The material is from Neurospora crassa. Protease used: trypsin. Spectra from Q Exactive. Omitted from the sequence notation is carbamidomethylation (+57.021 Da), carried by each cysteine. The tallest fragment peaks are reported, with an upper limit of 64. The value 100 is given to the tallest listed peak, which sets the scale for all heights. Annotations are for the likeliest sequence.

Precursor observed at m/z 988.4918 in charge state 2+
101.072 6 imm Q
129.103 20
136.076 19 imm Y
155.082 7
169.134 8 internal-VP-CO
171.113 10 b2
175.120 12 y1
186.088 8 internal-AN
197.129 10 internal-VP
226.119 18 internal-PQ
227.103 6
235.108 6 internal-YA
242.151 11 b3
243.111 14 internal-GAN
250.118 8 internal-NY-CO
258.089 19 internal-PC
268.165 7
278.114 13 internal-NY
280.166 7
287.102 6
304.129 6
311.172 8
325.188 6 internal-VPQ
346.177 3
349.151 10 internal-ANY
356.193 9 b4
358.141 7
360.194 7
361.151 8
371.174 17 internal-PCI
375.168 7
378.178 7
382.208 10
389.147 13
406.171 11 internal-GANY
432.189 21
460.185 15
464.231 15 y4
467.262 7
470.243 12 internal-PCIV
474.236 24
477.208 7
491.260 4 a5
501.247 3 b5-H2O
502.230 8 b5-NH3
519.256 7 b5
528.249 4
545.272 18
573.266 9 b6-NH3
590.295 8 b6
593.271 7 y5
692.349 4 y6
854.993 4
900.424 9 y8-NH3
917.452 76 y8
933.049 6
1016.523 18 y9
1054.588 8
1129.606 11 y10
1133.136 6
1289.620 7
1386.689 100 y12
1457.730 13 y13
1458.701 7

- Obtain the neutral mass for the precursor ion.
  By the relation M = (m/z − 1.00728) × 2, M is 1974.969 Da.

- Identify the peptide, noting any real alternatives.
  * LGANYAPCIVPQVEAMSR, 99%